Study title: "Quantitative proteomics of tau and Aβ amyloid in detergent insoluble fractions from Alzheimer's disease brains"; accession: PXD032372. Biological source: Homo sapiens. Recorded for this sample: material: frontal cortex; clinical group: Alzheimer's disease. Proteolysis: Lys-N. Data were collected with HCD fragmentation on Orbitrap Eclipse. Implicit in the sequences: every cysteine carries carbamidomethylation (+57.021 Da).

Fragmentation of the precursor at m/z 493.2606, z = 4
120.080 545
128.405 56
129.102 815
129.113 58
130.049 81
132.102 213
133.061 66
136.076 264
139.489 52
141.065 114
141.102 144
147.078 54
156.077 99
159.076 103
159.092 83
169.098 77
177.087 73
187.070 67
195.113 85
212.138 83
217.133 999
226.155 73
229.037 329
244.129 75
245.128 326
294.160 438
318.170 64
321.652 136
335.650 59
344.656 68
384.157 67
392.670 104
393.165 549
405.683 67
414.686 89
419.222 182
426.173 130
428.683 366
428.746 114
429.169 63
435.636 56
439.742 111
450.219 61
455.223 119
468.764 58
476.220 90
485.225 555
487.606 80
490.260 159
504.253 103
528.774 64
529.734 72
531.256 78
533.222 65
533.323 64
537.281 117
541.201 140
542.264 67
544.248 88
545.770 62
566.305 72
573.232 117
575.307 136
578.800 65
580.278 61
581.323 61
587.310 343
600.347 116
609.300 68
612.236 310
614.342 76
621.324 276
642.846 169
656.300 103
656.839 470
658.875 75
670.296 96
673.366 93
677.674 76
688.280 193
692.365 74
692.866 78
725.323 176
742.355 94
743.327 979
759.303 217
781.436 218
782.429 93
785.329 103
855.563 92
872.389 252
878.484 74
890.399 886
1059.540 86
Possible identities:
- KPVWYAGRDPAAAPATGNK (0.90)
PTMs: none; Formula: C89H136N26O25; Backbone bonds with an ion: 7 of 18; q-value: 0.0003; Source protein: 2-oxoglutarate dehydrogenase complex component E1 (OGDH, Q02218); Protein positions: 981-999; Taxon: Homo sapiens
Identified fragments: y1-H2O at 129.10; R immonium at 129.11; Y immonium at 136.08; W immonium at 159.09; b2 at 226.16; y2-NH3 at 244.13; y6^2+ at 294.16; y4 at 419.22; y5 at 490.26; b9-NH3^2+ at 528.77; b9^2+ at 537.28; y6 at 587.31; b11^2+ at 621.32; b12^2+ at 656.84; b13^2+ at 692.37; b13^2+ isotope at 692.87; y9-H2O at 782.43